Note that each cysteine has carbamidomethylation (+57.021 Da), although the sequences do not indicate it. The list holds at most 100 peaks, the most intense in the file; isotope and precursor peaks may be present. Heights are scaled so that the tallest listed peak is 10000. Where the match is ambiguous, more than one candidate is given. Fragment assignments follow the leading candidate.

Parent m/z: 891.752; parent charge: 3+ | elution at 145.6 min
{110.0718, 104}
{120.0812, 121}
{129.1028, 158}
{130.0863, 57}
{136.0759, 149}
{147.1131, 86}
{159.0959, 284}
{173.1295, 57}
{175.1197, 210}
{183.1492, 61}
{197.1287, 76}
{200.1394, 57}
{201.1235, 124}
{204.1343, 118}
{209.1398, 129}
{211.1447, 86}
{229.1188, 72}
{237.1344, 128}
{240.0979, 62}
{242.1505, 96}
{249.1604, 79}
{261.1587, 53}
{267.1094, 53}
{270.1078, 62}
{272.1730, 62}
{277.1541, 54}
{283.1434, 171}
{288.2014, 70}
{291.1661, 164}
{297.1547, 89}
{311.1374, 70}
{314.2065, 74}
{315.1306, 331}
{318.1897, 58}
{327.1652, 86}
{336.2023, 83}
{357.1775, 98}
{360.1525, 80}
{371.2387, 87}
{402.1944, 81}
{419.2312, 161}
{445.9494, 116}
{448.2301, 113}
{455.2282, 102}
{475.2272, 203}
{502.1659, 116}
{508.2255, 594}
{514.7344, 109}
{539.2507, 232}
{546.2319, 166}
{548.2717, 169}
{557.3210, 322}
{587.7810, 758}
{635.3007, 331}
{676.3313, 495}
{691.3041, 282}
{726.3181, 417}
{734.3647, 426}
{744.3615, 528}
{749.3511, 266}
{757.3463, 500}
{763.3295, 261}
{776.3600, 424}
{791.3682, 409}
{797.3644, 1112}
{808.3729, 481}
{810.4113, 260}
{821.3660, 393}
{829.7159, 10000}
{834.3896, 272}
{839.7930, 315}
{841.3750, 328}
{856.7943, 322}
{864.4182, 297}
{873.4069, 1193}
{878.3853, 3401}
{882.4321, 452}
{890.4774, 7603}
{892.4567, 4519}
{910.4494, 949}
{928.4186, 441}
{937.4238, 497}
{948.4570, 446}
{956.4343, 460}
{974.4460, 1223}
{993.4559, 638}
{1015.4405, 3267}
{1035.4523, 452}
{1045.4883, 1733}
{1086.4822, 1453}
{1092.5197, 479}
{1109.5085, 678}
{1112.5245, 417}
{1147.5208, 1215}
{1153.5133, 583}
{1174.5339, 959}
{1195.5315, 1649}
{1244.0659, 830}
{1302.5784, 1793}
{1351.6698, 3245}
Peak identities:
110.0718  H immonium
129.1028  y1-H2O
130.0863  y1-NH3
136.0759  Y immonium
147.1131  y1
204.1343  y2
291.1661  y3
357.1775  int. EQV
402.1944  y4-NH3
508.2255  y10^2+
548.2717  y5
635.3007  y6
757.3463  y15^2+
797.3644  y23^3+
821.3660  y8
829.7159  y24^3+
878.3853  y9
993.4559  y19^2+
1015.4405  y10
1086.4822  y11
1195.5315  y23^2+
1244.0659  y24^2+
Candidate: SVPPSGYLEETAEQVAHGGESEQSGK (very strong, 99%)
Theoretical neutral mass: 2672.2202 Da; Explained intensity: 38%; Taxon: Toxoplasma gondii; Order not fixed by the main ion series: S1-V2, P4-Y7, L8-T11, A12-V15, G19-E20, E22-Q23

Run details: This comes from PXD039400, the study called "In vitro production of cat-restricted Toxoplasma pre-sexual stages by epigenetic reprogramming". The study's record names Homo sapiens and Toxoplasma gondii RH. Conditions of this sample: strain: RH AP2XII-1 mAID / AP2XI-2 mAID; material: infected human foreskin fibroblast cells; genotype: AP2XII-1 and AP2XI-2 conditional double knockdown (auxin-inducible degron); treatment: indole-3-acetic acid (AP2 depletion); time: 48 h; medium: DMEM with 10% fetal bovine serum. Protease: trypsin. Measurements were performed with Q Exactive HF as the instrument.